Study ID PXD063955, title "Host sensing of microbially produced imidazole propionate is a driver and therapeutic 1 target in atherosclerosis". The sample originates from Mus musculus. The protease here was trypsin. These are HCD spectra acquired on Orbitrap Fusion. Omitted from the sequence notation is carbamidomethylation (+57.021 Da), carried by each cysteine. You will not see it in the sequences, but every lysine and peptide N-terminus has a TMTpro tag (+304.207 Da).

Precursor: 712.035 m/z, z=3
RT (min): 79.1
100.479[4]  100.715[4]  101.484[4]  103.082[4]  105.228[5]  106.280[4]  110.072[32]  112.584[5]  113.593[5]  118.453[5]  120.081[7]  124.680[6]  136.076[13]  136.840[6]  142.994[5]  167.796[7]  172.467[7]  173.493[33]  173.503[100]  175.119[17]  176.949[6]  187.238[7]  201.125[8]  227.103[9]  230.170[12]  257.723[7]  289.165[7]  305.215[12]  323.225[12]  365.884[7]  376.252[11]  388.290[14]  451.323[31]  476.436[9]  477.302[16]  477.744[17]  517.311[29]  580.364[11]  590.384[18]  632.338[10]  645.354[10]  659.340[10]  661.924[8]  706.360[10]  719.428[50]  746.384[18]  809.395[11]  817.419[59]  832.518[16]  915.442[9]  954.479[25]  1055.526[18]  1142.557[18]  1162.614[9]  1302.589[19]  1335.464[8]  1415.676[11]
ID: ATIELCSTHANDASALR [almost certain, 99%]
Modified residues: only the fixed ones
Chemical formula: C82[13C]7H149N25[15N]2O31S
Matched intensity: 53%
Backbone bonds with an ion: 13 of 16
Neutral mass: 2133.083 Da
Order not fixed by the main ion series: A13-L16
Annotated peaks: {"immonium H": 110.072, "y1": 175.119, "intact tag": 305.215, "b1": 376.252, "b2": 477.302, "y9²⁺": 477.744, "y5": 517.311, "b3": 590.384, "y6": 632.338, "b9²⁺": 659.340, "p-NH3³⁺": 706.360, "b4": 719.428, "y7": 746.384, "b12²⁺": 809.395, "y8": 817.419, "b5": 832.518, "b15-NH3²⁺": 915.442, "y9": 954.479, "y10": 1055.526, "y11": 1142.557, "b8-H2O": 1162.614, "y12": 1302.589, "y13": 1415.676}